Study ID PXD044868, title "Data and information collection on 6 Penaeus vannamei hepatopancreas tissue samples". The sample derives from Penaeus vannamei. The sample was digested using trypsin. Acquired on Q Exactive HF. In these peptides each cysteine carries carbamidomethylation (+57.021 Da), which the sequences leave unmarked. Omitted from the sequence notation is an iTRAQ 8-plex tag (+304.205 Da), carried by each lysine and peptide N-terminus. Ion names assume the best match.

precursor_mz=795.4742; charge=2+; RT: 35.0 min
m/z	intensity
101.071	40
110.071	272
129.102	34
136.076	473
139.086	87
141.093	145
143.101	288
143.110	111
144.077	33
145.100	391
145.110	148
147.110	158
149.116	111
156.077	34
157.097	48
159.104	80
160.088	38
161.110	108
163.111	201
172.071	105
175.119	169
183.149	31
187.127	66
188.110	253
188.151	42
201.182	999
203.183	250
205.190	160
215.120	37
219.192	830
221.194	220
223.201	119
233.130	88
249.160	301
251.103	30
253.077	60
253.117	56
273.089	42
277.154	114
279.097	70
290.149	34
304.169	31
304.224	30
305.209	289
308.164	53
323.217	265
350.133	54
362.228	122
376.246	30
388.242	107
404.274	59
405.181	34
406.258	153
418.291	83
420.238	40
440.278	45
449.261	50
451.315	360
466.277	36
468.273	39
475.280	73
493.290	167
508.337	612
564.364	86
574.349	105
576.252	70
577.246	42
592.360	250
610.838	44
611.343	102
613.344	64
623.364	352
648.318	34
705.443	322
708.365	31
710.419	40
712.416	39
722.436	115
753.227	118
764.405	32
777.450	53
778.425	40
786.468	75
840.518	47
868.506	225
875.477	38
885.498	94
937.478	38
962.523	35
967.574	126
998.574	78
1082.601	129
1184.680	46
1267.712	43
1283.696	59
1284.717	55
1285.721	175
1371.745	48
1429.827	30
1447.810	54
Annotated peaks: [(136.076, "Imm-Y"), (406.258, "b1"), (451.315, "y1"), (475.280, "b2-H2O"), (493.290, "b2"), (508.337, "y2"), (564.364, "a3"), (574.349, "b3-H2O"), (592.360, "b3"), (623.364, "y3"), (705.443, "b4"), (722.436, "y4"), (786.468, "precursor-H2O++"), (868.506, "b5"), (885.498, "y5"), (967.574, "b6"), (998.574, "y6"), (1082.601, "b7"), (1184.680, "y8")]
Assignment: TSVLYVN(+0.98)GK [0.99]
Modifications: deamidation on N7 | Theoretical neutral mass: 1588.9286 Da | Explained intensity: 30% | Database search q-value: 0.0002 | Protein match: Glycine N-methyltransferase (C7M84_018174, A0A423SIC8) | Position in protein: 205-213 | Neutral mass: 1588.934 Da | Residues whose order the peaks leave open: none